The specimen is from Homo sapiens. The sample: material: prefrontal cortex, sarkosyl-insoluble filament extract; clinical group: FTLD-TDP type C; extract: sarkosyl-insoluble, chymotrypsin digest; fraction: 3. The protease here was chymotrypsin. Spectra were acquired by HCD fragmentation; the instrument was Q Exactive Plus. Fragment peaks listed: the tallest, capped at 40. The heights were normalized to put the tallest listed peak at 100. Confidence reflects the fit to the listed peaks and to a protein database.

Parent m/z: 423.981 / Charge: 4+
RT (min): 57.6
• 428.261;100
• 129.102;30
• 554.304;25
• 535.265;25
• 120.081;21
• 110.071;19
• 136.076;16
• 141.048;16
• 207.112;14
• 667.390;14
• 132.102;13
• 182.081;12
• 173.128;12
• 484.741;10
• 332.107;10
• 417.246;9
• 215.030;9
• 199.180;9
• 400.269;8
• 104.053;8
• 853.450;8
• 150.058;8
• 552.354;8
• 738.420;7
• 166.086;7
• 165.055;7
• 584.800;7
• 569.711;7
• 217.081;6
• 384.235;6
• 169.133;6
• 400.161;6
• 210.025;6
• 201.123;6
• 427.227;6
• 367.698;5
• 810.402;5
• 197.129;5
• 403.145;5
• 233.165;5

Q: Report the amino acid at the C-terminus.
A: Leucine or isoleucine (L/I).

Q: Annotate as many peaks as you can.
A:
m/z 132.102: y1
m/z 417.246: y3
m/z 554.304: y4
m/z 667.390: y5
m/z 738.420: y6
m/z 853.450: y7
m/z 427.227: y7++
m/z 484.741: y8++
m/z 535.265: y9++
m/z 584.800: y10++
m/z 428.261: b4
m/z 169.133: int PV-CO
m/z 173.128: int VT-CO
m/z 197.129: int PV
m/z 201.123: int VT
m/z 217.081: int TD
m/z 332.107: int TDD
m/z 403.145: int TDDA
m/z 110.071: immonium H

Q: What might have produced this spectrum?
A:
1. RLTGPVTDDALHREL (very strong)